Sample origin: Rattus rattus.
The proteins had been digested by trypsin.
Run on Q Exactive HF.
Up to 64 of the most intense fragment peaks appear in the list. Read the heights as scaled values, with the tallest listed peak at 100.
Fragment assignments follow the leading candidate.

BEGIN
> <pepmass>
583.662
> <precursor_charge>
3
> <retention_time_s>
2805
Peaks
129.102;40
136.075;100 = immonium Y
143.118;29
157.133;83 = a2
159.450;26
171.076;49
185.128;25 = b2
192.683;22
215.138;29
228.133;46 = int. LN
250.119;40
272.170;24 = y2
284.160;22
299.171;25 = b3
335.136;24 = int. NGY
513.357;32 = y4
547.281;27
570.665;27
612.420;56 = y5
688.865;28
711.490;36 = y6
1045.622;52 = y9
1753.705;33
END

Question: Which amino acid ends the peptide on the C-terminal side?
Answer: Arginine, i.e. R.

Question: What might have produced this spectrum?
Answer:
1) ALNYEINGYVVIKPR | 99%

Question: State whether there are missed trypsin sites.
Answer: None present.

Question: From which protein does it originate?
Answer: Serum amyloid P-component (Apcs, P23680, Rattus norvegicus), residues 207 to 221.

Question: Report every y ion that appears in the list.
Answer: y2, y4, y5, y6 and y9.